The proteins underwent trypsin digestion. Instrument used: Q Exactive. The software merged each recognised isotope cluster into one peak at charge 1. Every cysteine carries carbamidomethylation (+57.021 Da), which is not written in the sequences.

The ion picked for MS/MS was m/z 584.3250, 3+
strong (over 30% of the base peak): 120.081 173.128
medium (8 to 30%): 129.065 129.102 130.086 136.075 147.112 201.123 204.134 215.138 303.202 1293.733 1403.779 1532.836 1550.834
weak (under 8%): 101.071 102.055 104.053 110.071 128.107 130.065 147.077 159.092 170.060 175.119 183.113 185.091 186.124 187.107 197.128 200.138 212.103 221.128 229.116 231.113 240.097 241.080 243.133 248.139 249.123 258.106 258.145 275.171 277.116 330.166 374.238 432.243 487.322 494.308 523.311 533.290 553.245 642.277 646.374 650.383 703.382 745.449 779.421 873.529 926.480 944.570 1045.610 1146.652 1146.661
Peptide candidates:
1. SLEQFTTAKVLTEVGK 99%
Elemental formula: C78H131N19O26 | Calculated monoisotopic mass: 1749.9513 Da | Precursor mass error: +1.1 ppm | Explained intensity: 82% | Bond coverage: 14 of 15 | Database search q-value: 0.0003 | Order not fixed by the main ion series: S1-L2
Fragment matches:
immonium Q 101.07
immonium E 102.06
immonium F 120.08
y1-H2O+ 129.10
y1-NH3+ 130.09
y1+ 147.11
a2+ 173.13
b2-H2O+ 183.11
y2-H2O+ 186.12
y2-NH3+ 187.11
int(LT-H2O) 197.13
int(AK) 200.14
b2+ 201.12
y2+ 204.13
int(LT) 215.14
int(FT-CO) 221.13
int(EV) 229.12
int(FT-H2O) 231.11
int(EQ-H2O) 240.10
int(LE) 243.13
int(FT) 249.12
int(EQ) 258.11
y5-H2O++ 258.15
y3+ 303.20
b3+ 330.17
y4+ 432.24
y10++ 523.31
y5+ 533.29
y6+ 646.37
y7+ 745.45
y8+ 873.53
y9+ 944.57
y10+ 1045.61
y11+ 1146.66
y12+ 1293.73
y13-H2O+ 1403.78
y14-H2O+ 1532.84
y14+ 1550.83